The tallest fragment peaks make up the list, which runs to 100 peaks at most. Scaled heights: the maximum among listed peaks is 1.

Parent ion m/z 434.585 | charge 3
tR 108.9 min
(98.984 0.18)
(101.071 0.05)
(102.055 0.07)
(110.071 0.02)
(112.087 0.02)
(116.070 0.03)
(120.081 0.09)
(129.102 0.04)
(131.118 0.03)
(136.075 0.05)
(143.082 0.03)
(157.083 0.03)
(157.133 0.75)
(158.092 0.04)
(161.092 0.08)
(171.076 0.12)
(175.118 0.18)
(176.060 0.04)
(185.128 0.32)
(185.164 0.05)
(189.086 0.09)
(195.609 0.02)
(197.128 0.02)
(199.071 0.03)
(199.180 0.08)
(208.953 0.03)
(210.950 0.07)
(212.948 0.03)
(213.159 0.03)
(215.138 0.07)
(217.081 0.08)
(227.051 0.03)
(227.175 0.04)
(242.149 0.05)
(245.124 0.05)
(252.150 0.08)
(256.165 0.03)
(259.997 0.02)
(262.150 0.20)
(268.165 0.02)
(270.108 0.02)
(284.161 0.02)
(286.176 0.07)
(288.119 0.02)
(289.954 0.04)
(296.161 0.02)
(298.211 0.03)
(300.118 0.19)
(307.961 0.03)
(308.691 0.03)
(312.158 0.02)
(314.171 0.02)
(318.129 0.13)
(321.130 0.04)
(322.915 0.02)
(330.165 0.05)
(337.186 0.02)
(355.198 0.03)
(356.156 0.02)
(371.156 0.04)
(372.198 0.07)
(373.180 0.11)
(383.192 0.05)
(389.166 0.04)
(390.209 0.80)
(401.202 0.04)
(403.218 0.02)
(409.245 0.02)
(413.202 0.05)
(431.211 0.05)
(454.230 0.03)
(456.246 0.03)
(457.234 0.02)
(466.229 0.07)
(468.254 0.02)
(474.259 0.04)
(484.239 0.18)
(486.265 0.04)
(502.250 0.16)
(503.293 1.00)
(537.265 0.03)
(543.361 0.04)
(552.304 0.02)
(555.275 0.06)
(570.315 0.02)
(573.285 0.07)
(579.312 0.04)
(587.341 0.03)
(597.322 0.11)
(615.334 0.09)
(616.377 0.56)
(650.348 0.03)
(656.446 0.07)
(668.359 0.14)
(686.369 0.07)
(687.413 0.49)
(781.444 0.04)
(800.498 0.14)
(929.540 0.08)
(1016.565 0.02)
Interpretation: ALTSEIALLQSR [firm]
PTMs: none | Chemical formula: C56H100N16O19 | Monoisotopic mass: 1300.7351 Da | Explained intensity: 79% | From protein: Dolichyl-diphosphooligosaccharide--protein glycosyltransferase subunit 1 (RPN1, P04843) | Neutral mass: 1300.733 Da | Residues the ladder does not order: A1-L2
Assignments: 101.071 -> imm Q | 102.055 -> imm E | 112.087 -> imm R-NH3 | 157.133 -> a2+ | 158.092 -> y1-NH3+ | 161.092 -> internal TS-CO | 171.076 -> internal TS-H2O | 175.118 -> y1+ | 185.128 -> b2+ | 189.086 -> internal TS | 195.609 -> y3++ | 197.128 -> internal LT-H2O | 199.071 -> internal SE-H2O | 199.180 -> internal LL-CO | 215.138 -> internal LT | 217.081 -> internal SE | 227.175 -> internal LL | 242.149 -> internal LQ | 245.124 -> y2-NH3+ | 252.150 -> y4++ | 262.150 -> y2+ | 268.165 -> b3-H2O+ | 286.176 -> b3+ | 296.161 -> internal EIA-H2O | 298.211 -> internal IAL | 300.118 -> internal TSE-H2O | 308.691 -> y5++ | 314.171 -> internal EIA | 318.129 -> internal TSE | 330.165 -> internal SEI | 355.198 -> b4-H2O+ | 372.198 -> y3-H2O+ | 373.180 -> y3-NH3+ | 390.209 -> y3+ | 401.202 -> internal SEIA | 431.211 -> internal LTSE | 484.239 -> b5-H2O+ | 486.265 -> y4-NH3+ | 502.250 -> b5+ | 503.293 -> y4+ | 587.341 -> a6+ | 597.322 -> b6-H2O+ | 615.334 -> b6+ | 616.377 -> y5+ | 668.359 -> b7-H2O+ | 686.369 -> b7+ | 687.413 -> y6+ | 781.444 -> b8-H2O+ | 800.498 -> y7+ | 929.540 -> y8+ | 1016.565 -> y9+

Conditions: Species in the dataset: Homo sapiens and Mus musculus. Proteolysis was carried out with trypsin. Spectra were acquired on Q Exactive.